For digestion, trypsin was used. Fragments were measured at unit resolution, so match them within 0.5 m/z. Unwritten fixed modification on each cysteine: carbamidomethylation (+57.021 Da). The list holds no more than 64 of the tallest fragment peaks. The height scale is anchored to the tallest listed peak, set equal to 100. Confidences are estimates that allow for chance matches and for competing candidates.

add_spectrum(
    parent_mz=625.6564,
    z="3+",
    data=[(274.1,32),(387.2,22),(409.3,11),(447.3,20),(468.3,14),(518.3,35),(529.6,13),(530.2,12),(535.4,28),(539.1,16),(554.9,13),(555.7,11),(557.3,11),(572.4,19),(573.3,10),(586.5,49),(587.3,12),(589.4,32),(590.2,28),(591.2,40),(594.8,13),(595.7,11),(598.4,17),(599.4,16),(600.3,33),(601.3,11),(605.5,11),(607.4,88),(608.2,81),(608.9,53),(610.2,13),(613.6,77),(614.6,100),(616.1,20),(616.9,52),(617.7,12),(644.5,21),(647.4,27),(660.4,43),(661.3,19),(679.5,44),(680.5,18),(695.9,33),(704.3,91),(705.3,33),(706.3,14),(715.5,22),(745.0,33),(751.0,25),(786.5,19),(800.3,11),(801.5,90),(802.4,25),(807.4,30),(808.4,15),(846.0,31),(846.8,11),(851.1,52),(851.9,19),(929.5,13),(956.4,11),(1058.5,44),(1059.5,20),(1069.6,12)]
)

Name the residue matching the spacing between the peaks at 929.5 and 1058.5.
Peak-to-peak difference 129.0; matches glutamate (E), residue mass 129.0.

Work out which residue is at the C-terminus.
Arginine (R).

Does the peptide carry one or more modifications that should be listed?
Nope.

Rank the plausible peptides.
AISQAESLEELGEMLVR
Certainty: confident
Close rivals: none

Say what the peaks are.
274.1 (y2), 387.2 (y3), 409.3 (y7(2+)), 518.3 (y4), 586.5 (b11(2+)), 594.8 (y10(2+)), 600.3 (b6), 601.3 (b6 13C), 614.6 (b12(2+)), 647.4 (y5), 679.5 (b13(2+)), 704.3 (y6), 705.3 (y6 13C), 745.0 (b14(2+)), 800.3 (b8 or y7-NH3), 801.5 (b15(2+)), 846.0 (y15(2+)), 851.1 (b16(2+)), 929.5 (b9), 1058.5 (b10), 1059.5 (b10 13C)